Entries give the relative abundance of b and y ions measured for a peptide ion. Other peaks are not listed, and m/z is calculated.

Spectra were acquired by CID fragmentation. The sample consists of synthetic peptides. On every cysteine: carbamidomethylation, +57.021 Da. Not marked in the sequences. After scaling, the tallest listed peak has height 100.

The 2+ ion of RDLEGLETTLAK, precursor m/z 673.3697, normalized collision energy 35
218.150  14 y2
272.135  9 b2
331.234  13 y3
342.687  4 b6^2
385.219  4 b3
388.232  1 y7^2
407.209  8 b7^2
416.742  1 y8^2
432.282  10 y4
457.733  6 b8^2
481.264  8 y9^2
508.256  2 b9^2
514.262  34 b4
533.329  37 y5
537.806  1 y10^2
564.798  1 b10^2
571.283  12 b5
595.319  1 y11^2
600.317  2 b11^2
662.372  8 y6
684.367  28 b6
775.456  3 y7
813.410  69 b7
832.477  31 y8
914.458  19 b8
961.520  4 y9
1015.505  49 b9
1074.604  16 y10
1128.589  79 b10
1189.631  7 y11
1199.627  100 b11

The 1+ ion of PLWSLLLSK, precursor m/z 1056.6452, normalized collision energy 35
347.229  1 y3
397.223  21 b3
460.313  12 y4
484.255  14 b4
573.397  4 y5
597.340  35 b5
660.429  11 y6
710.424  100 b6
823.508  44 b7
846.508  16 y7
910.540  27 b8
959.592  2 y8

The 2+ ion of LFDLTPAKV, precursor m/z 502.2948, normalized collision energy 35
246.181  5 y2
258.163  1 y5^2
261.160  27 b2
317.218  1 y3
372.219  1 y7^2
376.187  24 b3
414.271  43 y4
443.755  4 b8^2
445.753  2 y8^2
489.271  13 b4
515.319  29 y5
590.318  21 b5
628.403  17 y6
687.371  1 b6
743.430  100 y7
758.408  7 b7
886.503  8 b8
890.498  7 y8

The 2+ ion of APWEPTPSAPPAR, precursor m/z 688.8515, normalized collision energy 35
246.156  1 y2
343.209  1 y3
348.195  5 y7^2
355.176  5 b3
398.719  1 y8^2
440.262  16 y4
447.246  7 y9^2
484.219  31 b4
511.299  3 y5
511.767  3 y10^2
581.272  1 b5
598.331  2 y6
604.807  4 y11^2
653.333  12 y12^2
682.320  1 b6
695.383  15 y7
779.372  1 b7
796.431  4 y8
866.404  1 b8
893.484  100 y9
937.441  8 b9
1022.527  10 y10
1034.494  1 b10
1131.547  1 b11
1202.584  1 b12
1208.606  6 y11